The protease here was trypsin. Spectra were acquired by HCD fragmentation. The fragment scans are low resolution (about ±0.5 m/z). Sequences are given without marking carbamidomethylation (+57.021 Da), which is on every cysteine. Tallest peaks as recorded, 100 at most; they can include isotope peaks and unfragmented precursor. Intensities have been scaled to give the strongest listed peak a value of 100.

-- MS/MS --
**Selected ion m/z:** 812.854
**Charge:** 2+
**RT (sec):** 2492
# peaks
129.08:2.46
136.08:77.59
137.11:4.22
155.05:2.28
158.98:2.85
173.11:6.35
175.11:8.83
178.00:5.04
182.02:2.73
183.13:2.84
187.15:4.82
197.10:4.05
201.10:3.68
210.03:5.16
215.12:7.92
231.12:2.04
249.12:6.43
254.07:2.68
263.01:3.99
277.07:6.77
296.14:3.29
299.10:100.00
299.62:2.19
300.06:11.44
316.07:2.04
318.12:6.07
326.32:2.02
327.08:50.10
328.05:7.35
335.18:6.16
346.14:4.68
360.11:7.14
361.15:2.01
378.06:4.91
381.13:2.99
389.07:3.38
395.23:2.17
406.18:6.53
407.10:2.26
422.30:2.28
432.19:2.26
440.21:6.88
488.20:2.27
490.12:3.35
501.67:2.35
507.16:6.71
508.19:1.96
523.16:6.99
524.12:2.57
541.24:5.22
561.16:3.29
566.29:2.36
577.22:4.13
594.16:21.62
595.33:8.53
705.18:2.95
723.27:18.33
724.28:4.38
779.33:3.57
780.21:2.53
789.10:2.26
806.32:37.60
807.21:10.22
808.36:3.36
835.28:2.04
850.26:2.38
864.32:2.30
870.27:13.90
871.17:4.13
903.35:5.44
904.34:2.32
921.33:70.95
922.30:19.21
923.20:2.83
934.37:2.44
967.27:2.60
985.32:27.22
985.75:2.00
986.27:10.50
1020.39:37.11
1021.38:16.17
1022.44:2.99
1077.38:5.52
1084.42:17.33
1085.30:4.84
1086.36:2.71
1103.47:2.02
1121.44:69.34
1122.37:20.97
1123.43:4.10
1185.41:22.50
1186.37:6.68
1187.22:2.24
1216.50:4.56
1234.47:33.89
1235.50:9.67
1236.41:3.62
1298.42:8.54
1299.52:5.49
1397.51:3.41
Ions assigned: 175.11: y1 +R, 335.18: y2 +C, 406.18: y3 +A, 507.16: y4 +T, 594.16: y5 +S, 723.27: y6 +E, 870.27: y7 +M(ox), 985.32: y8 +D, 1084.42: y9 +V, 1185.41: y10 +T, 1298.42: y11 +L, 327.08: b2 +YY, 440.21: b3 +L, 541.24: b4 +T, 318.12: y2-NH3, 389.07: y3-NH3, 490.12: y4-NH3, 577.22: y5-NH3, 705.18: y6-H2O, 967.27: y8-H2O, 523.16: b4-H2O, 299.10: a2, 407.10: y3 iso1, 508.19: y4 iso1, 524.12: b4-H2O iso1, 595.33: y5 iso1, 724.28: y6 iso1, 871.17: y7 iso1, 1085.30: y9 iso1, 1186.37: y10 iso1, 1299.52: y11 iso1
Match: YYLTVDM(ox)ESTACR
Match confidence: 0.99
Calculated mass: 1623.6909 Da
Cleavages seen: 11 of 12